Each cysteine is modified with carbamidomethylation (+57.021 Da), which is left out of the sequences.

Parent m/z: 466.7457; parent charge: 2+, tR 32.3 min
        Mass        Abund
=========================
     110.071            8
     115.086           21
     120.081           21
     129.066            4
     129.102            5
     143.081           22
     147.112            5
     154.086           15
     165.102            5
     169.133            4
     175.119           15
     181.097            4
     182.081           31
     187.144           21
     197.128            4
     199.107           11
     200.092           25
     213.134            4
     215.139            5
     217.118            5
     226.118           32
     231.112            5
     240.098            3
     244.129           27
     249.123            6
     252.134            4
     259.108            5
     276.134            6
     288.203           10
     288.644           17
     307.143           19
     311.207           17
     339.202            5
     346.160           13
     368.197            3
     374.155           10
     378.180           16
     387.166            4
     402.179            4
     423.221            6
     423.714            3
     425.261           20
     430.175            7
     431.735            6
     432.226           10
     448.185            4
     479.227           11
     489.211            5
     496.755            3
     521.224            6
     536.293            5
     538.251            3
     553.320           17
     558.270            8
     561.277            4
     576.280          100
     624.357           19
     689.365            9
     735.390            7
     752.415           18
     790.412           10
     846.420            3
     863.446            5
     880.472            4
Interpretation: AATLPTACK (confidence 0.99)
Modified residues: only the fixed ones | Chemical formula: C39H69N11O13S | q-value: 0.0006 | Precursor neutral mass: 931.477 Da | Stretches of unproven order: none
Annotation: y1 147.112, y2 307.143, y3 378.180, y4 479.227, y5 576.280, y5²⁺ 288.644, y6 689.365, y7 790.412, b2 143.081, b3 244.129, y1-H2O 129.102, y4-H2O²⁺ 231.112, y5-H2O 558.270, b3-H2O 226.118, b4-H2O 339.202, a2 115.086, int(PT-H2O) 181.097, int(TL-CO) 187.144, int(TL-H2O) 197.128, int(PT) 199.107, int(TL) 215.139, int(PTAC) 430.175

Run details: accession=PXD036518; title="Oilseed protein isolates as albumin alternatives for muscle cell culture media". The digesting enzyme was trypsin. Instrument: Orbitrap Exploris 480; fragmentation: HCD.